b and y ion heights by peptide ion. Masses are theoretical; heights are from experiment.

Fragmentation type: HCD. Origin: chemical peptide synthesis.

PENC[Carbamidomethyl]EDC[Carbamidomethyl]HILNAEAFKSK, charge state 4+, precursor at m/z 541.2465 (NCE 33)
147.113	13	y1
227.103	23	b2
234.145	22	y2
255.158	12	y4^2
290.676	22	y5^2
341.146	12	b3
355.198	3	y6^2
362.240	26	y3
390.716	7	y7^2
419.903	2	y11^3
447.738	4	y8^2
473.247	11	y12^3
501.176	7	b4
504.280	11	y9^2
509.308	51	y4
511.589	4	y13^3
521.671	57	b8^2
560.822	4	y10^2
578.213	58	b9^2
580.345	100	y5
607.947	2	y15^3
629.351	3	y11^2
630.219	5	b5
634.755	35	b10^2
645.961	4	y16^3
691.777	90	b11^2
709.388	37	y6
727.295	49	b12^2
745.246	20	b6
766.880	6	y13^2
780.425	11	y7
791.817	11	b13^2
831.401	8	y14^2
894.468	7	y8
905.276	6	b7
911.417	6	y15^2
1007.552	6	y9
1042.335	8	b8
1155.419	4	b9
1268.503	3	b10

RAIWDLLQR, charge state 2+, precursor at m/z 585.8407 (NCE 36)
175.119	53	y1
228.146	3	b2
264.158	1	b4^2
303.178	5	y2
321.672	1	b5^2
341.230	5	b3
378.214	1	b6^2
416.262	5	y3
434.756	1	b7^2
527.309	6	b4
529.346	91	y4
642.336	100	b5
644.373	12	y5
755.420	38	b6
830.452	19	y6
868.504	26	b7
943.536	17	y7
996.562	17	b8
1014.573	28	y8

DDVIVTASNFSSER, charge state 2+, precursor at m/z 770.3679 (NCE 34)
175.119	22	y1
231.061	32	b2
304.162	2	y2
330.130	100	b3
391.194	2	y3
443.214	19	b4
478.226	9	y4
625.294	7	y5
739.337	9	y6
826.369	30	y7
897.406	29	y8
998.454	75	y9
1097.522	58	y10
1210.606	13	y11

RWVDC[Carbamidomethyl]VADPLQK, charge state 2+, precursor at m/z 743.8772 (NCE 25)
147.113	5	y1
275.171	10	y2
388.255	1	y3
442.256	1	b3
485.308	90	y4
501.727	3	b8^2
550.253	7	b9^2
557.283	16	b4
600.335	3	y5
606.795	1	b10^2
670.824	1	b11^2
671.372	2	y6
717.314	1	b5
816.382	2	b6
887.419	6	b7
930.471	10	y8
1002.446	100	b8
1212.583	13	b10
1340.642	6	b11

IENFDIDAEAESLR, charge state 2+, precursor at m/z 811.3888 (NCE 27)
175.119	5	y1
243.134	45	b2
288.203	3	y2
357.177	44	b3
375.235	16	y3
502.256	1	y9^2
559.770	1	y10^2
575.315	26	y5
619.272	28	b5
633.304	2	y11^2
690.326	8	y12^2
704.357	25	y6
732.356	7	b6
754.847	3	y13^2
775.394	33	y7
847.383	4	b7
890.421	100	y8
918.420	2	b8
1003.505	44	y9
1047.463	2	b9
1118.532	70	y10
1265.601	25	y11
1334.575	1	b12
1379.644	30	y12
1508.686	3	y13

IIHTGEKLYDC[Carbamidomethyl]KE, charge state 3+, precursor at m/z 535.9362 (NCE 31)
148.060	35	y1
227.175	22	b2
276.155	25	y2
357.642	5	y5^2
364.234	40	b3
390.224	7	b7^2
414.184	5	y6^2
436.186	66	y3
446.766	7	b8^2
465.282	12	b4
478.231	6	y7^2
522.303	2	b5
528.298	3	b9^2
542.753	2	y8^2
551.213	34	y4
571.263	11	y9^2
585.811	8	b10^2
621.787	55	y10^2
651.346	15	b6
665.827	4	b11^2
690.317	100	y11^2
714.276	55	y5
729.874	4	b12^2
746.859	18	y12^2
779.441	11	b7
827.360	18	y6
892.525	2	b8
955.455	5	y7
1055.588	1	b9
1084.498	1	y8
1141.519	9	y9
1242.567	9	y10

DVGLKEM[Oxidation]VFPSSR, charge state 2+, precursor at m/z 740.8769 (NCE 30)
175.119	12	y1
215.103	20	b2
262.151	2	y2
272.124	100	b3
349.183	7	y3
385.208	24	b4
446.236	99	y4
513.303	2	b5
548.776	66	y9^2
593.304	57	y5
605.318	23	y10^2
633.829	78	y11^2
642.346	24	b6
683.363	65	y12^2
692.373	31	y6
789.381	8	b7
839.408	35	y7
888.450	12	b8
968.451	72	y8
1035.518	15	b9
1096.546	43	y9
1209.630	2	y10
1266.651	10	y11

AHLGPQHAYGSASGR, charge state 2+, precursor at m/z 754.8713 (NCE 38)
175.119	16	y1
209.103	100	b2
232.140	2	y2
319.172	2	y3
322.187	33	b3
379.209	6	b4
390.210	2	y4
453.215	8	y9^2
477.242	2	y5
534.263	12	y6
565.771	6	y11^2
594.281	17	y12^2
604.320	6	b6
650.823	10	y13^2
697.326	27	y7
719.353	5	y14^2
768.363	33	y8
812.416	2	b8
905.422	27	y9
1033.481	5	y10
1130.534	25	y11
1187.555	49	y12
1300.639	17	y13

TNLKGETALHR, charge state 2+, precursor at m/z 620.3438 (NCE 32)
175.119	21	y1
216.098	79	b2
312.178	4	y2
329.182	15	b3
425.262	3	y3
456.257	28	y8^2
496.299	4	y4
512.799	15	y9^2
569.820	3	y10^2
597.347	18	y5
726.389	10	y6
783.411	100	y7
911.506	40	y8
1024.590	12	y9

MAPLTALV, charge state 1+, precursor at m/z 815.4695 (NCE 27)
203.085	4	b2
231.170	7	y2
300.138	18	b3
403.255	6	y4
413.222	12	b4
514.269	25	b5
516.339	1	y5
585.307	55	b6
613.392	100	y6
684.429	3	y7
698.391	41	b7

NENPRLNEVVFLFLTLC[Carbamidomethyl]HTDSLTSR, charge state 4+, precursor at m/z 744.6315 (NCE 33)
175.119	47	y1
244.093	72	b2
358.136	22	b3
363.199	26	y3
458.728	26	y8^2
484.233	43	b8^2
533.767	45	b9^2
538.743	44	y9^2
563.315	54	y5
583.302	21	b10^2
595.285	34	y10^2
645.809	65	y11^2
702.351	47	y12^2
724.374	19	b6
775.885	100	y13^2
779.389	71	y7
832.427	46	y14^2
873.464	35	y22^3
905.961	56	y15^2
916.448	82	y8
955.496	28	y16^2
967.459	82	b8
1066.528	73	b9
1165.596	51	b10
1189.563	34	y10
1290.611	46	y11